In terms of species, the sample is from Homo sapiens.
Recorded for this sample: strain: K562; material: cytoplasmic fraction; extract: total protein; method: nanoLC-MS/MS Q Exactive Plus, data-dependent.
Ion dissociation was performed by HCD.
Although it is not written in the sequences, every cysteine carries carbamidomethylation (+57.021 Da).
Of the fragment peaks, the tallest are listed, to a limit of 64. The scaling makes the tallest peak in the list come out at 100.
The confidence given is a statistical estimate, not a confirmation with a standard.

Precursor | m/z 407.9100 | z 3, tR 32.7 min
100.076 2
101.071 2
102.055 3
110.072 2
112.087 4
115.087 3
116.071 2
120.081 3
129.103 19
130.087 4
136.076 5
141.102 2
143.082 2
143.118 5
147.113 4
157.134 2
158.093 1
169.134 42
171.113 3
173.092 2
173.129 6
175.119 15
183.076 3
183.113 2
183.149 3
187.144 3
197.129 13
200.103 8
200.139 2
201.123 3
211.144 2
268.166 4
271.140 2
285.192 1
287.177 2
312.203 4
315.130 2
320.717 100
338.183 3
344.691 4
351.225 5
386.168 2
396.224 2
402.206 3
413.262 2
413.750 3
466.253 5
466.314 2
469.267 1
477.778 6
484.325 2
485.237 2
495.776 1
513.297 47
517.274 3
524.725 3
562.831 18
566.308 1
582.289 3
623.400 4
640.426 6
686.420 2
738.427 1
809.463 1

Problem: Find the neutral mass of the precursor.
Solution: Neutral mass: 1220.708 Da; formula: (m/z − 1.00728) × 3.

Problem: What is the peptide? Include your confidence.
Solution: {"PVAQADPLVRR": "90%"}

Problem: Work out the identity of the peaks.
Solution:
imm. Q: 101.071
imm. R-NH3: 112.087
internal VA-CO: 143.118
y1-NH3: 158.093
a2: 169.134
internal VA: 171.113
y1: 175.119
internal PL-CO: 183.149
b2: 197.129
internal AQ: 200.103
internal PL: 211.144
b3: 268.166
internal AQA: 271.140
y5-NH3++: 312.203
internal QAD: 315.130
y5++: 320.717
internal AQAD: 386.168
b4: 396.224
y3-NH3: 413.262
y7++: 413.750
internal PLVR: 466.314
y8-NH3++: 469.267
y8++: 477.778
y9++: 513.297
y10++: 562.831
b6: 582.289
y5-NH3: 623.400
y5: 640.426
y6-NH3: 738.427
y7-NH3: 809.463

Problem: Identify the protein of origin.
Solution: Caprin-1 (CAPRIN1, Q14444), residues 346 to 356.

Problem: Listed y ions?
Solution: y1, y5, y7, y8, y9 and y10.